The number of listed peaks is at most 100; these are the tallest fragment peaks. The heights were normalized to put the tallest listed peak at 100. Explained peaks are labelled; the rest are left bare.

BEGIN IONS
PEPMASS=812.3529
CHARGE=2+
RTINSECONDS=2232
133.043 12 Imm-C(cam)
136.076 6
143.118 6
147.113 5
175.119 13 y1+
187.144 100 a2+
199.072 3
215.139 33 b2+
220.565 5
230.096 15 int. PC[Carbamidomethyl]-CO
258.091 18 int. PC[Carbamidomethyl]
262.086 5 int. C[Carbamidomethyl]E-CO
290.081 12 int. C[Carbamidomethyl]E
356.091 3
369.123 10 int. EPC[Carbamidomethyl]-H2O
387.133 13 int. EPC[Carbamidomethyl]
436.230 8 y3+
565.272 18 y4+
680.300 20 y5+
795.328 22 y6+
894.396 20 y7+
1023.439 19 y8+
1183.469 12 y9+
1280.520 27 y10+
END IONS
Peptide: TLEPC[Carbamidomethyl]EVDDENFR (99%)
Modified residues: carbamidomethylation on C5; Formula: C67H102N18O27S; Calculated mass: 1622.6883 Da; Precursor error: +1.8 ppm; Explained intensity: 93%; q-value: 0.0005; Source protein: Monocyte differentiation antigen CD14 (CD14, Q9TTT3); Position in protein: 20-32; Taxon: Equus caballus; Order not shown by the fragments: T1-L2, N11-F12

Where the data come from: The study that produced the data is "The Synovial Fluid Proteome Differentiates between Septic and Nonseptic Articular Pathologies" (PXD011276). Species of origin: Equus caballus. Experimental condition: material: synovial fluid; health: healthy; collection: post mortem, abattoir; extract: ProteoMiner low-abundance protein enrichment, on-bead tryptic digest. The peptides come from proteins digested with trypsin. MS instrument: Q Exactive.